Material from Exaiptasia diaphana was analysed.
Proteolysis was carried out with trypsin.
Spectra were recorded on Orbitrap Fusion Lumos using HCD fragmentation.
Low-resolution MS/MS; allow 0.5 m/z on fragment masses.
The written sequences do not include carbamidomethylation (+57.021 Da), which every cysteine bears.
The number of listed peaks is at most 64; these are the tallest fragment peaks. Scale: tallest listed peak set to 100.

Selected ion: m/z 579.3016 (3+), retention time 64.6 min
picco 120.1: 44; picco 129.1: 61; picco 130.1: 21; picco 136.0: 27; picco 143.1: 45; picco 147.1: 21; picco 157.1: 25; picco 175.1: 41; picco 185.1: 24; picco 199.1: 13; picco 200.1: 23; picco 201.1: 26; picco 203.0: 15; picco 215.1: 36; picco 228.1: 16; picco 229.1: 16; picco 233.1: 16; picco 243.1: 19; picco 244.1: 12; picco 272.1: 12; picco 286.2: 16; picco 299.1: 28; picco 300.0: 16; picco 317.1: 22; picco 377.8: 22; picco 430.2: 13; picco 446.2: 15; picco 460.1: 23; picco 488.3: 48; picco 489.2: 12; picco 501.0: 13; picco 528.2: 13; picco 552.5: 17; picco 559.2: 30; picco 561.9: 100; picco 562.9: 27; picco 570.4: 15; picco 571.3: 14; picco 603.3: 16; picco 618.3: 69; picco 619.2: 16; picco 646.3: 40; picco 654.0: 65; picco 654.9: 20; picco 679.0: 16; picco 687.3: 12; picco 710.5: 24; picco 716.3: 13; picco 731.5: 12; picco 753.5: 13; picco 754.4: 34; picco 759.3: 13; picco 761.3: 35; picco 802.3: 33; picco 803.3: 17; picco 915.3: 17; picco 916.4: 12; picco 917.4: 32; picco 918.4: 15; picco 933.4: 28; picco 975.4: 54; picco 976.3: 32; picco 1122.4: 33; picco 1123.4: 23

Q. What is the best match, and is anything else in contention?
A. DSNLALFGSDLDKNVK (99%)

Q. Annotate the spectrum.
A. 120.1 [imm F]; 129.1 [y1-H2O]; 147.1 [y1]; 175.1 [a2]; 185.1 [b2-H2O]; 203.0 [b2]; 228.1 [y2-H2O]; 299.1 [b3-H2O]; 317.1 [b3]; 430.2 [b4]; 460.1 [y8^2]; 488.3 [y4 or y9^2]; 501.0 [b5]; 561.9 [y10^2]; 603.3 [y5]; 618.3 [y11^2]; 654.0 [y12^2]; 710.5 [y13^2]; 716.3 [y6]; 761.3 [b7]; 975.4 [y9]; 976.3 [y9 isotope]; 1122.4 [y10]; 1123.4 [y10 isotope]

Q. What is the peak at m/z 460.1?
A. Ion y8^2 is the peak at m/z 460.1: the last 8 residues (SDLDKNVK), charge 2+.

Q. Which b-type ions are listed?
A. b2, b3, b4, b5 and b7.

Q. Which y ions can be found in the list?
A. y1, y5, y6, y8, y9, y10, y11, y12 and y13.

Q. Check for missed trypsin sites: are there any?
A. Missed after K13; count 1.